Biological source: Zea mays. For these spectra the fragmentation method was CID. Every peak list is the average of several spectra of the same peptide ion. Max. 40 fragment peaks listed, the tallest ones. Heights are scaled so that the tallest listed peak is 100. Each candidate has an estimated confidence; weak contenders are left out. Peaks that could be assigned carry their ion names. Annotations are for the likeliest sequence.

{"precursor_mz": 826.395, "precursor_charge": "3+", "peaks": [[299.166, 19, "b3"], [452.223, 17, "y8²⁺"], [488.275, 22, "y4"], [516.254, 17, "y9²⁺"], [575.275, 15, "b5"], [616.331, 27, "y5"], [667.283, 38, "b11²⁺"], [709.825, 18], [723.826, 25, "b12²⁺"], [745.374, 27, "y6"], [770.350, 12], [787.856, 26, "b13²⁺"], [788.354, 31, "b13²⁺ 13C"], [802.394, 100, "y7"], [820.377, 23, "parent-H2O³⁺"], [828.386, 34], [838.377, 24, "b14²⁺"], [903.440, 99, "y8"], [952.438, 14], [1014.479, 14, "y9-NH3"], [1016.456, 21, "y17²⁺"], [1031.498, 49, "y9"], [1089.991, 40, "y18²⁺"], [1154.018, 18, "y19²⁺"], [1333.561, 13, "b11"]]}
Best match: GLQFEQQHSYDIQTGEQALER (0.99)
Modifications: none
Explained intensity: 90%